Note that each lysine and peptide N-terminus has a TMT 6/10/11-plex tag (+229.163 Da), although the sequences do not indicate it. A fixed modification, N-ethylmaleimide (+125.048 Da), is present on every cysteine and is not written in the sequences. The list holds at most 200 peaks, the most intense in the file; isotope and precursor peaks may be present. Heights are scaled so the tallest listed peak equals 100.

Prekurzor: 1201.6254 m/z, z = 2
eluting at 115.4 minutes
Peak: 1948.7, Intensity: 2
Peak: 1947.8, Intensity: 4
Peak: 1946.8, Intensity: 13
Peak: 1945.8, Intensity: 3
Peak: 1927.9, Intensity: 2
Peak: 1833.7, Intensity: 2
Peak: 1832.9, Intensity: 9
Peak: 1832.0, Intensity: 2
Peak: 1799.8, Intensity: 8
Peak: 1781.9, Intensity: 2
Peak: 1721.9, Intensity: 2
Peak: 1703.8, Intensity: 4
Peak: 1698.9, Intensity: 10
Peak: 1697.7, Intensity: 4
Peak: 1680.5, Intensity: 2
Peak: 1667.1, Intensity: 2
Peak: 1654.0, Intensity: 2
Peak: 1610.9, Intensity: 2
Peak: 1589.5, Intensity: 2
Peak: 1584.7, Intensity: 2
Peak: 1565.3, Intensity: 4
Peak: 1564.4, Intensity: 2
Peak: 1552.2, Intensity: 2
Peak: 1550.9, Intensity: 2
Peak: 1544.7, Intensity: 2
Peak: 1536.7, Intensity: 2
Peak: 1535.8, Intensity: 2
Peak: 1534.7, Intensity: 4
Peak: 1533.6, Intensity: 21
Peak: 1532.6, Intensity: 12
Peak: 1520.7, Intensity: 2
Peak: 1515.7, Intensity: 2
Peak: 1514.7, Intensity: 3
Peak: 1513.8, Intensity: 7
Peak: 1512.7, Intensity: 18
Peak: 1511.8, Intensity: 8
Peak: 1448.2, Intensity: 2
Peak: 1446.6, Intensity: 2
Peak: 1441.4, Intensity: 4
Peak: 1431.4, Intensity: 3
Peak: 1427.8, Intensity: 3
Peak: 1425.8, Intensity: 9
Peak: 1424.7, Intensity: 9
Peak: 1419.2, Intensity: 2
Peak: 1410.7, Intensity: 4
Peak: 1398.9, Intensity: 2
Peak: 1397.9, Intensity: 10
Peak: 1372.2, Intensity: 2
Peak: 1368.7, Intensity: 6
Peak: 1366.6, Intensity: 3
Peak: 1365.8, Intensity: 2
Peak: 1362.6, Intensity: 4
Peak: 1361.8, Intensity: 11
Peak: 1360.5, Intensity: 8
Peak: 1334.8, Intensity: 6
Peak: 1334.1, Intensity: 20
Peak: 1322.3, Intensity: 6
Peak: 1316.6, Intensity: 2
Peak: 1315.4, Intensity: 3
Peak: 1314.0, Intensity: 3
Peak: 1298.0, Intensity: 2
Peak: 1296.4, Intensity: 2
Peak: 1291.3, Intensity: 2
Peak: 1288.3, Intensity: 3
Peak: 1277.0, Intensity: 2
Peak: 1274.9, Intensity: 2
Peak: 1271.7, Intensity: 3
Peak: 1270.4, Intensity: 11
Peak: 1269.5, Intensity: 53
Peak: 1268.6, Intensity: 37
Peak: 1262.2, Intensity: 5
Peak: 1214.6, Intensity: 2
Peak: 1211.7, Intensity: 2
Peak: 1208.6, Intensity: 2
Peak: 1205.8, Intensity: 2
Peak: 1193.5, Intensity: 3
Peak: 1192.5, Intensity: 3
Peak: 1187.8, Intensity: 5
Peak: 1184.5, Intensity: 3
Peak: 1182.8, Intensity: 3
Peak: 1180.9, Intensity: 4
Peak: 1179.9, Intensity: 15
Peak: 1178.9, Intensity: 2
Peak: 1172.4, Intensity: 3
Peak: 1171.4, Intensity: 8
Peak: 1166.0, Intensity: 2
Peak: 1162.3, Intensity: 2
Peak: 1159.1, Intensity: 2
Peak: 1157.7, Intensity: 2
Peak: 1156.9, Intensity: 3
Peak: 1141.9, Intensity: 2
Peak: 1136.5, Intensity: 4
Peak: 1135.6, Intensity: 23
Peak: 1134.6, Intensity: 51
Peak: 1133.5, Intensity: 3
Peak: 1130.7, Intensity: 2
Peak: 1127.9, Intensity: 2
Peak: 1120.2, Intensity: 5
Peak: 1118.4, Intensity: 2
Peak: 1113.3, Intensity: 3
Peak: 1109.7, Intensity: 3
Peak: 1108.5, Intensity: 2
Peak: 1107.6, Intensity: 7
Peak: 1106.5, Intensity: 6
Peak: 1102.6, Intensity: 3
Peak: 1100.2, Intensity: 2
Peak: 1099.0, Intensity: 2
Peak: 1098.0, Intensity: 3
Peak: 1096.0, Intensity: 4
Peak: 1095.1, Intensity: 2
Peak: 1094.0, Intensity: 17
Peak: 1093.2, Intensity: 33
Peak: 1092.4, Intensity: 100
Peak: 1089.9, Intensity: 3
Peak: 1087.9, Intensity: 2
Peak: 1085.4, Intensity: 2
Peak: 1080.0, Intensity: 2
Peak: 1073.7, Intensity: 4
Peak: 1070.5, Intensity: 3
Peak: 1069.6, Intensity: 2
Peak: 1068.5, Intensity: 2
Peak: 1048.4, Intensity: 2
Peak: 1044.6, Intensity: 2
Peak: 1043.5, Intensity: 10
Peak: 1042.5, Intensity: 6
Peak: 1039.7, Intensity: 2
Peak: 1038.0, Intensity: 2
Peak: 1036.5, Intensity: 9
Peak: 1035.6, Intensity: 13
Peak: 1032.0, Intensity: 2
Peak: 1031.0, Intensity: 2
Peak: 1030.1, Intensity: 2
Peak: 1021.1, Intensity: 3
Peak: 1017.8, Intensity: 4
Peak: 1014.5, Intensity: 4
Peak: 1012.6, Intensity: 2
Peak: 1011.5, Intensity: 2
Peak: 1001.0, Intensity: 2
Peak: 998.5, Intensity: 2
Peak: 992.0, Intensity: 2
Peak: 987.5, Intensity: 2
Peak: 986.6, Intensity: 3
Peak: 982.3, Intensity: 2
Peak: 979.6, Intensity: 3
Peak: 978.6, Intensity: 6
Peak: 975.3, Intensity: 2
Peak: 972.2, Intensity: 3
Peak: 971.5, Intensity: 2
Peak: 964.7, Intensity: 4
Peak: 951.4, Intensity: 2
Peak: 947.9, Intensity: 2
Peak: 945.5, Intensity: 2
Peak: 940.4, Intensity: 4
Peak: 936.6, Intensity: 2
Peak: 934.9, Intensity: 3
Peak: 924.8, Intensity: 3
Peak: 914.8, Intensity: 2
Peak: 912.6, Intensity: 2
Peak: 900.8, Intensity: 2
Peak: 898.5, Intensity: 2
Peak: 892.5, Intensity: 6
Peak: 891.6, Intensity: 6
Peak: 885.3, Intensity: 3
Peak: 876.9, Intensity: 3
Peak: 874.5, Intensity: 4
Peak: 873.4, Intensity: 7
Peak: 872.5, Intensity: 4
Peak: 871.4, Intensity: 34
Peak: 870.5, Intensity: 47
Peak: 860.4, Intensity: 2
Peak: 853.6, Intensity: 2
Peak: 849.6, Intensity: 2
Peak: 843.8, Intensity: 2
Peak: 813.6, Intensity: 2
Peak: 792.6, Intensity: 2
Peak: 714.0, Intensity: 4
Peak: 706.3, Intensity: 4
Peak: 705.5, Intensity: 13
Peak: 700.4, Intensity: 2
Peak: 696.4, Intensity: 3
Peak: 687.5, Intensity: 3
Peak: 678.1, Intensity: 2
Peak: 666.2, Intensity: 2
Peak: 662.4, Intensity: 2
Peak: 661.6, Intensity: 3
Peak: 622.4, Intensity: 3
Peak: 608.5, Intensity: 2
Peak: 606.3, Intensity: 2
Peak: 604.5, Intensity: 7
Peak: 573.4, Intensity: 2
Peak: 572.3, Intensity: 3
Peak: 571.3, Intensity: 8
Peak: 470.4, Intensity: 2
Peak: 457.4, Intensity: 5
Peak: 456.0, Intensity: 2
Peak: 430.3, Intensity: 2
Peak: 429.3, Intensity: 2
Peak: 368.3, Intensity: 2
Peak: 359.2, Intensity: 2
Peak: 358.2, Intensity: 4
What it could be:
1) QVFTWSGVPEGDGLEWPIR (0.99)
Mods: only the fixed ones
Error: +3.9 ppm
Matched intensity: 29%
Cleavages seen: 10 of 18
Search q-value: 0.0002
Protein: Palmitoyltransferase ZDHHC6 (Zdhhc6, Q9CPV7)
Protein positions: 274-292
Species: Mus musculus
Residues the ladder does not order: F3-T4, P9-E10, G11-D12, G13-E15, W16-R19
Annotation:
mz,ion
358.2,b1
429.3,a2
457.4,b2
571.3,y4
572.3,y4 isotope
687.5,b4-H2O
705.5,b4
706.3,b4 isotope
870.5,y7
871.4,y7 isotope
873.4,b5-H2O
978.6,b6
979.6,b6 isotope
1035.6,b7
1036.5,b7 isotope
1042.5,y9
1134.6,b8
1135.6,b8 isotope
1268.6,y11
1360.5,b10
1424.7,y13
1425.8,y13 isotope
1511.8,y14
1697.7,y15
1832.0,b15
1927.9,y17-H2O

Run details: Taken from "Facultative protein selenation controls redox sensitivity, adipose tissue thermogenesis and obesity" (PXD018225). Derived from Mus musculus. The peptides result from digestion with trypsin. Acquisition details: instrument LTQ Orbitrap Velos, fragmentation CID. Fragment masses are of low resolution, good to about 0.5 m/z.